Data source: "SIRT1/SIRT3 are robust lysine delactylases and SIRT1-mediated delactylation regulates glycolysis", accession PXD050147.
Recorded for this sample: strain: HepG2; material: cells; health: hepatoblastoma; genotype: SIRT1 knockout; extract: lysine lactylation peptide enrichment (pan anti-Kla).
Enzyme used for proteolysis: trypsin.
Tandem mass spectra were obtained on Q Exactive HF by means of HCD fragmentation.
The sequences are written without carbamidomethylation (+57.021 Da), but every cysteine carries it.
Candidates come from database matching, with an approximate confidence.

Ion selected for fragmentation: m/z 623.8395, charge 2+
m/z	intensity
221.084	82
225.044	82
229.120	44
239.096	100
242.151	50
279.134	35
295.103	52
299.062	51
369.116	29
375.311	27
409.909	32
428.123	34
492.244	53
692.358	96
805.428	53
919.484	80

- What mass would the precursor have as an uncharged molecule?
  1245.664 Da, found by subtracting 1.00728 from the m/z and multiplying the difference by 2.

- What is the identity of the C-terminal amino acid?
  Arginine, symbol R.

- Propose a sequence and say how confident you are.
  LDVNIK(+72.02)STER - high

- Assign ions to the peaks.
  492.244 -> y4+; 692.358 -> y5+; 805.428 -> y6+; 919.484 -> y7+; 229.120 -> b2+